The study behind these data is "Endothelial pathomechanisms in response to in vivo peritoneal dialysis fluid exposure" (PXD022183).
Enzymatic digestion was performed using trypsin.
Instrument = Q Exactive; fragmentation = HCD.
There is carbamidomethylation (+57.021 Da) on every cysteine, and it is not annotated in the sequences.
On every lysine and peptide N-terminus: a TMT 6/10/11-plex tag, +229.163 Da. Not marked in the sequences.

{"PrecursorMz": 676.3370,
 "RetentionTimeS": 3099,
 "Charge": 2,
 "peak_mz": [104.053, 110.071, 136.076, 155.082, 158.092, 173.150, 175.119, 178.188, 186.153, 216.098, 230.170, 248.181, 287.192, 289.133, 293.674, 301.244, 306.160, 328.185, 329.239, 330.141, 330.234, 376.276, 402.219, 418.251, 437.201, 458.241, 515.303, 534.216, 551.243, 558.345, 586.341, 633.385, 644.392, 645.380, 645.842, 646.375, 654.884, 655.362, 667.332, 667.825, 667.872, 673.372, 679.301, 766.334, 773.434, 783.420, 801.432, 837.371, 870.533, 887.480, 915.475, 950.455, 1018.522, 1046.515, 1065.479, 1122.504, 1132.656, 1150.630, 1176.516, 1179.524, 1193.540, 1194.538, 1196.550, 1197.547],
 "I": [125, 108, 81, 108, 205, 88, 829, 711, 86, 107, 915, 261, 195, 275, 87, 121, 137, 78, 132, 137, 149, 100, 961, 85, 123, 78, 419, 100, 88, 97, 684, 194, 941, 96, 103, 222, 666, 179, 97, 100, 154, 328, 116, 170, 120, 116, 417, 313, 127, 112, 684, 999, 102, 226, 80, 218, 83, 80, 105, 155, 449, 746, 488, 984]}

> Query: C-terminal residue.
Residue: arginine (R).

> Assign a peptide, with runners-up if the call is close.
GDIASQNMMR 99%

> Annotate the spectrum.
{"imm. M": 104.053, "y1-NH3": 158.092, "y1": 175.119, "internal SQ": 216.098, "cleaved tag": 230.170, "b1": 287.192, "y2-NH3": 289.133, "y2": 306.160, "internal SQN": 330.141, "b2": 402.219, "y3": 437.201, "b3": 515.303, "y4-NH3": 534.216, "y4": 551.243, "a4": 558.345, "b4": 586.341, "a5": 645.380, "b5-H2O": 655.362, "precursor-H2O 2+": 667.332, "precursor-NH3 2+": 667.825, "b5": 673.372, "y5": 679.301, "y6": 766.334, "a6": 773.434, "b6-H2O": 783.420, "b6": 801.432, "y7": 837.371, "a7": 887.480, "b7": 915.475, "y8": 950.455, "a8": 1018.522, "b8": 1046.515, "y9": 1065.479}

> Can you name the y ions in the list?
y1, y2, y3, y4, y5, y6, y7, y8 and y9.

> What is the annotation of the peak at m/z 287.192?
The peak at m/z 287.192 comes from b1, that is, the first residue (G), charge 1+.

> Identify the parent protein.
Collagen alpha-1(XII) chain (COL12A1, Q99715), residues 2896 to 2905.

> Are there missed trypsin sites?
No missed cleavages.